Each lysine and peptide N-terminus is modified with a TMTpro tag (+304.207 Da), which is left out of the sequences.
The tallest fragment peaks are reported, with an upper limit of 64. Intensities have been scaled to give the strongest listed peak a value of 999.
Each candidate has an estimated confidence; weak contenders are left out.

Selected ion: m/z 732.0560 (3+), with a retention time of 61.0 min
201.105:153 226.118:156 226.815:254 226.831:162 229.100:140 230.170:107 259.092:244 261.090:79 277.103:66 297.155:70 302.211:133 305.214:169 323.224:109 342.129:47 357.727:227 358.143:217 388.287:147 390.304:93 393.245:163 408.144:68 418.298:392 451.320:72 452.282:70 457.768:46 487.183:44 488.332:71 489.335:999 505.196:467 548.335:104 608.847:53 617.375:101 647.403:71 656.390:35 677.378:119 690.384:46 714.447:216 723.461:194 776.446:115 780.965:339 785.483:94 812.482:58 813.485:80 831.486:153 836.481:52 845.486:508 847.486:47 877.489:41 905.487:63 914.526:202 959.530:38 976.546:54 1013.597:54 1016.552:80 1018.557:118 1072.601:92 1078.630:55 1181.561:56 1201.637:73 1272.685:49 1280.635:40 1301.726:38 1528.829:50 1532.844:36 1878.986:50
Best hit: LAPQAEVKDEPMEE (near certain)
Theoretical neutral mass: 2193.1484 Da
Precursor error: -1.0 ppm
Explained intensity: 63%
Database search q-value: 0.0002
Protein: Uncharacterized protein (Bd0944, Q6MPB4)
Interpreted peaks: 201.105 (internal PM-CO), 226.118 (internal PQ), 229.100 (internal PM), 259.092 (y2-H2O), 261.090 (internal ME), 277.103 (y2), 297.155 (internal APQ), 305.214 (whole tag), 342.129 (internal DEP), 358.143 (internal EPM), 390.304 (a1), 408.144 (y3), 418.298 (b1), 487.183 (y4-H2O), 489.335 (b2), 505.196 (y4), 548.335 (internal KD), 647.403 (internal VKD), 677.378 (internal KDE), 714.447 (b4), 776.446 (internal EVKD), 780.965 (b9++), 785.483 (b5), 836.481 (b10-H2O++), 845.486 (b10++), 914.526 (b6), 959.530 (b12++), 1013.597 (b7), 1181.561 (y7), 1280.635 (y8)

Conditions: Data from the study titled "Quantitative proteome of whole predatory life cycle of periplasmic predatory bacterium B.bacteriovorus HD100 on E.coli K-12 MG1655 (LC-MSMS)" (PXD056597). The sample analysed here came from Bdellovibrio bacteriovorus HD100. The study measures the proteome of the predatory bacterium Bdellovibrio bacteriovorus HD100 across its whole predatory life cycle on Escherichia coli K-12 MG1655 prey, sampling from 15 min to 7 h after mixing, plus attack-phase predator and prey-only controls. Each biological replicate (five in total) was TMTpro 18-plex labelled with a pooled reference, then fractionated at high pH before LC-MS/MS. Sample details: strain: HD100 and K-12 MG1655; material: cell pellet; genotype: wild type; medium: Ca/HEPES buffer. The proteins underwent trypsin digestion. The peptides were measured on Orbitrap Fusion Lumos.